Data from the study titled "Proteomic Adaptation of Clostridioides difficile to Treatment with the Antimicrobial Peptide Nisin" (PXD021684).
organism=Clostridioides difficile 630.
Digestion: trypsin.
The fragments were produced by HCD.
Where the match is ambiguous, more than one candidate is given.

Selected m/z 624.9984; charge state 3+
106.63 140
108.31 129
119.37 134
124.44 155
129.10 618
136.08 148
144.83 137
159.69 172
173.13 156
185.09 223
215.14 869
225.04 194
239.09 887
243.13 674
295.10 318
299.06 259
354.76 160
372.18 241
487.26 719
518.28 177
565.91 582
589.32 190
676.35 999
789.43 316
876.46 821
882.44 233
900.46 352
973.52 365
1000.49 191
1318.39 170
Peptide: LEELKESAPSLSAEELK
Confidence in the match: very strong
Mass error: +0.3 ppm | Bonds covered: 8 of 16 | Source protein: Sporulation protein (CD630_27170, Q183F0) | Residues: 797-813 | Neutral mass: 1871.973 Da | Order taken from the database: L1-E2, L4-A8, E14-K17
Ion assignments: 129.10 [y1-H2O]; 185.09 [internal PS]; 215.14 [a2]; 243.13 [b2]; 372.18 [b3]; 487.26 [y9(2+)]; 518.28 [y4]; 589.32 [y5]; 676.35 [y6]; 789.43 [y7]; 876.46 [y8]; 900.46 [b8]; 973.52 [y9]